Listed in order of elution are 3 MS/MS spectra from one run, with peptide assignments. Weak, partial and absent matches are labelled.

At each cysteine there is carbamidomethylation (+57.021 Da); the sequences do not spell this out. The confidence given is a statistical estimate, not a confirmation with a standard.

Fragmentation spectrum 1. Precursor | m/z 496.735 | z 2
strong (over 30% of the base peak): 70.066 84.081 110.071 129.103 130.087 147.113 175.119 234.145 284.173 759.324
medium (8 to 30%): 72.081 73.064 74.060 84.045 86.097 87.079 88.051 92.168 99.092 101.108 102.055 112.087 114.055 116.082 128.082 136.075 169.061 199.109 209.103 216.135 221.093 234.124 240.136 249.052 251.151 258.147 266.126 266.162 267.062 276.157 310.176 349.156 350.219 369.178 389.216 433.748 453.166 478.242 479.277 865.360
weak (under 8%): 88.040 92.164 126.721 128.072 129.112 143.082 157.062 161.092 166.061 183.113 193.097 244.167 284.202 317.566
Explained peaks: none made
Proposed sequence: no peptide assigned

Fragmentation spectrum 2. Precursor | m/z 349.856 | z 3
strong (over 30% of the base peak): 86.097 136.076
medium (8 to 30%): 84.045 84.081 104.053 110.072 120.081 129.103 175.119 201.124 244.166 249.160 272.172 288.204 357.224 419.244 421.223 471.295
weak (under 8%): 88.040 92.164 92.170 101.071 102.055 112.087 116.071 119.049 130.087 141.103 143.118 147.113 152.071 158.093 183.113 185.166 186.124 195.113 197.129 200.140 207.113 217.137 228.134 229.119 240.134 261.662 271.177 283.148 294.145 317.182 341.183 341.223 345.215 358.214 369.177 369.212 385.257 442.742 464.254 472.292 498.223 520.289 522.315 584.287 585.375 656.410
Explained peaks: y1 (175.119), y2 (288.204), y3 (419.244), y1-NH3 (158.093), y2-NH3 (271.177), b4-H2O (498.223), a1 (102.055), int LMI (358.214), immonium E-H2O (84.045), immonium K-NH3 (84.081), immonium L/I (86.097), immonium M (104.053), immonium R-NH3 (112.087)
Proposed sequence: EEEKLMIR
ID confidence: 35%
Runners-up: other 65%

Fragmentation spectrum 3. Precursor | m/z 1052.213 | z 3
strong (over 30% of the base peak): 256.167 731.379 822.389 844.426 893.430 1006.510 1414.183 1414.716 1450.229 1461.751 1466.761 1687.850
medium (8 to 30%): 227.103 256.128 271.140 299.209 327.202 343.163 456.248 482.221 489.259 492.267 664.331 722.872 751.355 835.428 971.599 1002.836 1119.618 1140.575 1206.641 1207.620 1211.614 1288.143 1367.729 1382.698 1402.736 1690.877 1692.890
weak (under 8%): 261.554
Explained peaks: none made
Proposed sequence: unknown

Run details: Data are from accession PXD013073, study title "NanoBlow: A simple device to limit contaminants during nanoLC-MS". This one is from Mus musculus. The sample was digested using trypsin. Tandem mass spectra were obtained on Q Exactive by means of HCD fragmentation.